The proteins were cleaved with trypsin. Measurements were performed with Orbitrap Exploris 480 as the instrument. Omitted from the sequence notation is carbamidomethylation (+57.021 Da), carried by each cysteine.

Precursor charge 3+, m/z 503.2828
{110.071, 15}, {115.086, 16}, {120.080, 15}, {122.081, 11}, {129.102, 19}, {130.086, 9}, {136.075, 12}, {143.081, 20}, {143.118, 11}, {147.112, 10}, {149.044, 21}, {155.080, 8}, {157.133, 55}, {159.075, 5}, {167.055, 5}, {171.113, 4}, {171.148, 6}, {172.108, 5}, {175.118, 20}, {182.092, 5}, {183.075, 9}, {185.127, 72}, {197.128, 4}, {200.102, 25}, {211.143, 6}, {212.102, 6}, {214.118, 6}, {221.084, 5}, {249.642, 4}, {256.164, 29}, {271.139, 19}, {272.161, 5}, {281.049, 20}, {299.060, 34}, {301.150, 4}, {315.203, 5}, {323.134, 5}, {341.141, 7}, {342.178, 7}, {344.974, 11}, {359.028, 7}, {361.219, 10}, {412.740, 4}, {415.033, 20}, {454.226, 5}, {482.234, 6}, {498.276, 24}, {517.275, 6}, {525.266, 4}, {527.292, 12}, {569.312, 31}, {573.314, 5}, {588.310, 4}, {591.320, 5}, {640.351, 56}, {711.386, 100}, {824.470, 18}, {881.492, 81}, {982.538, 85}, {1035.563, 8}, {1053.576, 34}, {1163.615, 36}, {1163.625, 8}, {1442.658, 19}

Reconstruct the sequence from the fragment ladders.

With m/z 503.2828 and charge 3+, the precursor has a neutral mass of 1506.827 Da.

y series | from C-terminus | start H2O + H+ (19.018):
y1 175.118: +156.100 = R
y3 361.219: +186.101 = a gap, perhaps S + V
y4 498.276: +137.057 = H
y5 569.312: +71.036 = A
y6 640.351: +71.039 = A
y7 711.386: +71.035 = A
y8 824.470: +113.084 = L/I
y9 881.492: +57.022 = G
y10 982.538: +101.046 = T
y11 1053.576: +71.038 = A
Delta (MH+ - last y): 454.26 = a gap that this step does not resolve

Here is the b series, read from the N-terminus and starting from a proton (1.007):
b2 185.127: +184.120 = a gap, perhaps A + L/I
b3 256.164: +71.037 = A

Across the two ladders, b 256.164 to the complement of y 1053.576: 199.10 = a gap, perhaps A + Q

Partial sequence: [184.120 Da]A[199.10 Da]ATGLAAAH[186.101 Da]R. L is written for L/I.

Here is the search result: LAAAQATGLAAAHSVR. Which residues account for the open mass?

- LA: calculated 184.121, observed 184.120
- AQ: calculated 199.096, observed 199.10
- SV: calculated 186.100, observed 186.101
Calculated mass 1506.827 Da; observed 1506.827 Da.

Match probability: 0.99
Marked peaks: y1+ (175.118), y3+ (361.219), y4+ (498.276), y4++ (249.642), y5+ (569.312), y6+ (640.351), y7+ (711.386), y8+ (824.470), y8++ (412.740), y9+ (881.492), y10+ (982.538), y11+ (1053.576), y11++ (527.292), y12++ (591.320), b2+ (185.127), b3+ (256.164), y3-H2O++ (172.108), y11-H2O+ (1035.563), y12-H2O+ (1163.625), a2+ (157.133), AA-CO internal (115.086), AA internal (143.081), GL-CO internal (143.118), TG internal (159.075), GL internal (171.113), AQ internal (200.102), AAA internal (214.118), AAQ internal (271.139), TGL internal (272.161), QAT internal (301.150), AAAQ internal (342.178), immonium H (110.071)